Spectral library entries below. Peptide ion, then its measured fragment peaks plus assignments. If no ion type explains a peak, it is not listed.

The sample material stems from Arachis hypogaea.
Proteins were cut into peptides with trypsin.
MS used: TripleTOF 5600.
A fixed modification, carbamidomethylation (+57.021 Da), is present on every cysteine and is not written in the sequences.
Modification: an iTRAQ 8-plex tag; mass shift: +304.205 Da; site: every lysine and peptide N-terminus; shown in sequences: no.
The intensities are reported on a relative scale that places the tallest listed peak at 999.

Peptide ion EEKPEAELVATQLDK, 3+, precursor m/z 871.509
305.214;404 <tag ion>
451.311;999 <y1>
563.295;325 <b2>
679.417;312 <y3>
711.390;443 <b7^2>
807.483;215 <y4>
809.463;175 <y12^2>
817.474;331 <b9^2>
852.984;288 <b10^2>
995.580;364 <b3>
1191.713;195 <y8>
1221.692;479 <b5>
1534.858;710 <b8>
How sure: secure

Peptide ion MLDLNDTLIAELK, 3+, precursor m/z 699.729
305.212;207 <tag ion>
436.247;311 <b1>
451.311;999 <y1>
549.330;110 <b2>
564.397;260 <y2>
664.370;275 <b3>
693.456;144 <y3>
764.481;82 <y4>
877.562;118 <y5>
1006.513;192 <b6>
1089.552;95 <b7-H2O>
1107.572;242 <b7>
1220.655;76 <b8>
How sure: secure

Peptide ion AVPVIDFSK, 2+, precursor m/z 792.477
376.248;999 <b1>
425.242;90 <int(PVID)>
451.317;203 <y1>
475.326;376 <b2>
671.431;53 <b4>
685.430;61 <y3>
800.441;93 <y4>
899.549;65 <b6>
1109.670;425 <y7>
1208.713;77 <y8>
How sure: secure